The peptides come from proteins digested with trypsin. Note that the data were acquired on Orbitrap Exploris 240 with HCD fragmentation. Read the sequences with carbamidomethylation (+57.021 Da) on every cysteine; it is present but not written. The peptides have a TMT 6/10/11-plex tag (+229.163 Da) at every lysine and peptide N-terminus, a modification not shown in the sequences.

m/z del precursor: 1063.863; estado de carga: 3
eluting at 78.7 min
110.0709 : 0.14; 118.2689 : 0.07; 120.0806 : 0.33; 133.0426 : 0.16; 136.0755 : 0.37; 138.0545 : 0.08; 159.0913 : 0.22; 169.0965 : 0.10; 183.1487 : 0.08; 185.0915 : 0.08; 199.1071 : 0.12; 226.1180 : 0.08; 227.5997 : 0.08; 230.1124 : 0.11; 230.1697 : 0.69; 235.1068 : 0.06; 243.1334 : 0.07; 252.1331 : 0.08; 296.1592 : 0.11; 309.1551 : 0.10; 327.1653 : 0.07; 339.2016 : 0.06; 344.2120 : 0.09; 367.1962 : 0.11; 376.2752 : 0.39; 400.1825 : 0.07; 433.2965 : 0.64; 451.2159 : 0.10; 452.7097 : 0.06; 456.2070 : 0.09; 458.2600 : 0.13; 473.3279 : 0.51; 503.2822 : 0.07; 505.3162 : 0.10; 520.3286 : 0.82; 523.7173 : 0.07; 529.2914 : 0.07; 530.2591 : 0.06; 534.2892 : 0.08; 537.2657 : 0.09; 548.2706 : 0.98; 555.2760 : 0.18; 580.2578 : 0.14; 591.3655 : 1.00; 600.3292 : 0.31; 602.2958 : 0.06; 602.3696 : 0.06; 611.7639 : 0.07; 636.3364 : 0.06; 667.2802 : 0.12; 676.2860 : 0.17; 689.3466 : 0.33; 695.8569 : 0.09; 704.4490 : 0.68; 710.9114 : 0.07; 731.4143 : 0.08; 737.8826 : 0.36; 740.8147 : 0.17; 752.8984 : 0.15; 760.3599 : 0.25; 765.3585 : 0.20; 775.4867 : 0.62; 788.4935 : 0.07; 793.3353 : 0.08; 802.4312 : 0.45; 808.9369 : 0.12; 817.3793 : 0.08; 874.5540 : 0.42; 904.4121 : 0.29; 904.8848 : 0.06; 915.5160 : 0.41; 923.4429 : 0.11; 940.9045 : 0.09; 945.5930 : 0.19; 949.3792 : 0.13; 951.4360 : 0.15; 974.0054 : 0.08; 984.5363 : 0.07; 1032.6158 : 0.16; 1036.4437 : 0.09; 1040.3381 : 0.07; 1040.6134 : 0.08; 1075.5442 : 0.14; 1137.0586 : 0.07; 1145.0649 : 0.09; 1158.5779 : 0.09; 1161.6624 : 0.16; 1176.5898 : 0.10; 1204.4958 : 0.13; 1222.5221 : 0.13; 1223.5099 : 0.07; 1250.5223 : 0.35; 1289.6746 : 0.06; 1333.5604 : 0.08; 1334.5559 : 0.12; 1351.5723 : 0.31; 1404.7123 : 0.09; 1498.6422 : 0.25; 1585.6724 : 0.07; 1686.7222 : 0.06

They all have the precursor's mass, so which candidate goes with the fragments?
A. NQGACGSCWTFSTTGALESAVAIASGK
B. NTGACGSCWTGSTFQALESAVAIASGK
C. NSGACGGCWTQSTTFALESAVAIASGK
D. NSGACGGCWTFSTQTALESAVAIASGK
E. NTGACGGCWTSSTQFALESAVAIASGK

Best fit: A
Matched b and y fragment ions: 21 for A, 12 for B, 11 for C, 11 for D and 11 for E.

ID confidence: confident
Annotated peaks: y1 at 376.2752, y2 at 433.2965, y3 at 520.3286, y4 at 591.3655, y5 at 704.4490, y6 at 775.4867, y7 at 874.5540, y8 at 945.5930, y9 at 1032.6158, y10 at 1161.6624, b1 at 344.2120, b3 at 529.2914, b4 at 600.3292, b5 at 760.3599, b6 at 817.3793, b7 at 904.4121, b9 at 1250.5223, b10 at 1351.5723, b11 at 1498.6422, b12 at 1585.6724, b13 at 1686.7222, b10-H2O at 1333.5604, a9 at 1222.5221, TGA internal at 230.1124, FS internal at 235.1068, LE internal at 243.1334, F immonium at 120.0806, C(cam) immonium at 133.0426, W immonium at 159.0913, tag ion at 230.1697, b10-H2O iso1 at 1334.5559